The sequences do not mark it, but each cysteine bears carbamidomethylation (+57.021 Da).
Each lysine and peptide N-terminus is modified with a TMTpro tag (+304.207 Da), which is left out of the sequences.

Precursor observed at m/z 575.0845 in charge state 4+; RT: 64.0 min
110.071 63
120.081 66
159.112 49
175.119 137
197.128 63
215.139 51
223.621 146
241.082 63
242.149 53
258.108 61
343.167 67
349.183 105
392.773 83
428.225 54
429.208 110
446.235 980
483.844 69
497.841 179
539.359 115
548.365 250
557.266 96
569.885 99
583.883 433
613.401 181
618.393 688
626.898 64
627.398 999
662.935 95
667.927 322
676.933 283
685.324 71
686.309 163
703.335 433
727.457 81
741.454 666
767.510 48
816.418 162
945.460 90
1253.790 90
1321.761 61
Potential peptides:
1) LRPIPITASVEIQEPSSR [0.99]
Modified residues: only the fixed ones
Theoretical neutral mass: 2296.3075 Da
Precursor mass error: +0.6 ppm
Intensity explained: 89%
Backbone bonds with an ion: 11 of 17
Species: Homo sapiens
Observed mass: 2296.309 Da
Interpreted peaks:
- 175.119: y1
- 197.128: int IT-H2O
- 215.139: int IT
- 223.621: y4 2+
- 242.149: int IQ
- 258.108: int QE
- 343.167: y6-H2O 2+
- 349.183: y3
- 392.773: b4 2+
- 428.225: y4-H2O
- 429.208: y4-NH3
- 446.235: y4
- 497.841: b6 2+
- 539.359: b7-H2O 2+
- 548.365: b7 2+
- 557.266: y5-H2O
- 583.883: b8 2+
- 618.393: b9-H2O 2+
- 627.398: b9 2+
- 667.927: b10-H2O 2+
- 676.933: b10 2+
- 685.324: y6-H2O
- 686.309: y6-NH3
- 703.335: y6
- 741.454: b11 2+
- 767.510: b4-NH3
- 816.418: y7
- 945.460: y8
- 1253.790: b9

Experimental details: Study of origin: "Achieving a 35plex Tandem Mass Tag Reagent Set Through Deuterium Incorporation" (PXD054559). This sample is of Homo sapiens origin. The sample: material: cells. Digestion protease: trypsin. The peptide ions were fragmented by HCD.